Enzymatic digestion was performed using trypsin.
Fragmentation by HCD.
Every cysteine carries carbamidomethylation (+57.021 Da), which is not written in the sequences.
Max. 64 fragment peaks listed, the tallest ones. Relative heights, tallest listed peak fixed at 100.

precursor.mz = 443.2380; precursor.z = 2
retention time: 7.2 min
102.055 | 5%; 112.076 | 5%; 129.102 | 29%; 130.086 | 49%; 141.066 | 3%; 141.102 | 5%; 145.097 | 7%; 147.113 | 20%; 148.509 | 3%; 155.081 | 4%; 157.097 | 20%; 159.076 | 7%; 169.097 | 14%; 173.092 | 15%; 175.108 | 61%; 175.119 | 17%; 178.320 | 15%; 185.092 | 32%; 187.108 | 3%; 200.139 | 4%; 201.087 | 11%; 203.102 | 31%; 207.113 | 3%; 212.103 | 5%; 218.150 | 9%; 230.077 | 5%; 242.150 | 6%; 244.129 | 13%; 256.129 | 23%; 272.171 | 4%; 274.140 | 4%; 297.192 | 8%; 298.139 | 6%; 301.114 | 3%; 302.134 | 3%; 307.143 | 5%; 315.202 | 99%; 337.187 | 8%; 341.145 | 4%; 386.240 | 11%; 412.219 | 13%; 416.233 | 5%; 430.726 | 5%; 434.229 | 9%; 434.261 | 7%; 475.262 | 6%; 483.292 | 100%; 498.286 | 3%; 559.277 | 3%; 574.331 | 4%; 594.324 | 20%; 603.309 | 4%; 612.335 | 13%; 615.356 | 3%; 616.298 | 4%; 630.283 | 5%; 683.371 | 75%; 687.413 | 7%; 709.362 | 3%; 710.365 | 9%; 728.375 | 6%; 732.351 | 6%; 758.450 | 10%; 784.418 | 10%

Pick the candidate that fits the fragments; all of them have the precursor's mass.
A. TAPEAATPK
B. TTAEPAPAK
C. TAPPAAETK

Answer: B (TTAEPAPAK). b and y ions with a match: 3 for A, 11 for B and 3 for C.

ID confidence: 99%
Peak assignments:
* 147.113 = y1
* 218.150 = y2
* 315.202 = y3
* 386.240 = y4
* 483.292 = y5
* 242.150 = y5++
* 612.335 = y6
* 683.371 = y7
* 784.418 = y8
* 203.102 = b2
* 274.140 = b3
* 129.102 = y1-H2O
* 130.086 = y1-NH3
* 200.139 = y2-H2O
* 297.192 = y3-H2O
* 594.324 = y6-H2O
* 185.092 = b2-H2O
* 256.129 = b3-H2O
* 175.108 = a2
* 434.229 = precursor-H2O++
* 141.102 = internal PA-CO
* 145.097 = internal TA-CO
* 155.081 = internal TA-H2O
* 169.097 = internal PA
* 173.092 = internal TA
* 201.087 = internal AE
* 298.139 = internal AEP
* 302.134 = internal TAE
* 337.187 = internal PAPA
* 102.055 = imm(E)